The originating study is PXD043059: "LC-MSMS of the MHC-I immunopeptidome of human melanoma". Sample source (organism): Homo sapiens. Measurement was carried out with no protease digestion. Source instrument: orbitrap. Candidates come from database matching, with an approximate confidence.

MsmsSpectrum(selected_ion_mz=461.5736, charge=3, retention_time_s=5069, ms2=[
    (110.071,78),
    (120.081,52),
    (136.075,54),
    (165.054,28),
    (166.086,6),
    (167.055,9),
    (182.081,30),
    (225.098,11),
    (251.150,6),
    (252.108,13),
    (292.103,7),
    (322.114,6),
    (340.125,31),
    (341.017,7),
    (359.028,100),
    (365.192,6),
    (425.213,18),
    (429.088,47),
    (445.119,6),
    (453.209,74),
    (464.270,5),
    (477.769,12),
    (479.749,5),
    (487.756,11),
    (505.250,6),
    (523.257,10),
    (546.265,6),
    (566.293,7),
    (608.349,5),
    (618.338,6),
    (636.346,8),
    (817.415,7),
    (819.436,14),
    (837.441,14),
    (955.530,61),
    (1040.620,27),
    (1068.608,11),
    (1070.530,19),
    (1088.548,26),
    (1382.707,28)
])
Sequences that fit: {"HSDLLGTLHNLY": 0.99}
Mods: none; Chemical formula: C62H95N17O19; Monoisotopic mass: 1381.6990 Da; Share of listed intensity explained: 52%; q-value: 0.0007; From protein: Protein virilizer homolog (VIRMA, Q69YN4); Position in protein: 789-800; Organism: Homo sapiens; Observed mass: 1381.699 Da; Residues the ladder does not order: H1-S2, G6-L8
Interpreted peaks: immonium H 110.071 | immonium Y 136.075 | y1 182.081 | b2 225.098 | int. LH 251.150 | int. HN 252.108 | b3-H2O 322.114 | b3 340.125 | int. LHN 365.192 | a4 425.213 | b4 453.209 | b9(2+) 487.756 | y4 546.265 | b5 566.293 | y7 817.415 | b8-H2O 819.436 | b8 837.441 | b10-H2O 1070.530 | b10 1088.548 | p 1382.707